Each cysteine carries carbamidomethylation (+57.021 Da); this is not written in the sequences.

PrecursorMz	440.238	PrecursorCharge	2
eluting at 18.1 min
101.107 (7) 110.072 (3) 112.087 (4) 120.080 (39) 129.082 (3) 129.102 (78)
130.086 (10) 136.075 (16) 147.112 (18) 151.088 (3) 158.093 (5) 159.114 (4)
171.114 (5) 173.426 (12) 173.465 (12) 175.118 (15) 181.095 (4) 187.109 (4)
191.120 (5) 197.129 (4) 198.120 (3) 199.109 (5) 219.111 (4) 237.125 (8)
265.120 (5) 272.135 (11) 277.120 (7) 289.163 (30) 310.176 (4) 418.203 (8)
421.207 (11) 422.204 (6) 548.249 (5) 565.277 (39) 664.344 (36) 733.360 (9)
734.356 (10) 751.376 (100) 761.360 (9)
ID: KSVFENR, 99%
Elemental formula: C38H62N12O12; Backbone bonds with an ion: 6 of 6; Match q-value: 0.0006; Measured neutral mass: 878.461 Da; Order not shown by the fragments: none
Annotated peaks:
101.107 (7)(a1) 110.072 (3)(none) 112.087 (4)(immonium R-NH3) 120.080 (39)(immonium F) 129.082 (3)(none) 129.102 (78)(none)
130.086 (10)(none) 136.075 (16)(none) 147.112 (18)(none) 151.088 (3)(none) 158.093 (5)(y1-NH3) 159.114 (4)(internal-SV-CO)
171.114 (5)(none) 173.426 (12)(none) 173.465 (12)(none) 175.118 (15)(y1) 181.095 (4)(none) 187.109 (4)(internal-SV)
191.120 (5)(none) 197.129 (4)(none) 198.120 (3)(none) 199.109 (5)(b2-NH3) 219.111 (4)(none) 237.125 (8)(none)
265.120 (5)(none) 272.135 (11)(y2-NH3) 277.120 (7)(internal-FE) 289.163 (30)(y2) 310.176 (4)(none) 418.203 (8)(y3)
421.207 (11)(none) 422.204 (6)(none) 548.249 (5)(y4-NH3) 565.277 (39)(y4) 664.344 (36)(y5) 733.360 (9)(y6-H2O)
734.356 (10)(y6-NH3) 751.376 (100)(y6) 761.360 (9)(none)

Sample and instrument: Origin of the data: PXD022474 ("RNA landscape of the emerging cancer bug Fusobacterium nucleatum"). The sample originates from Fusobacterium nucleatum subsp. nucleatum ATCC 23726. Conditions of this sample: strain: ATCC 23726. The proteins had been digested by trypsin. Note that the data were acquired on Orbitrap Fusion with HCD fragmentation.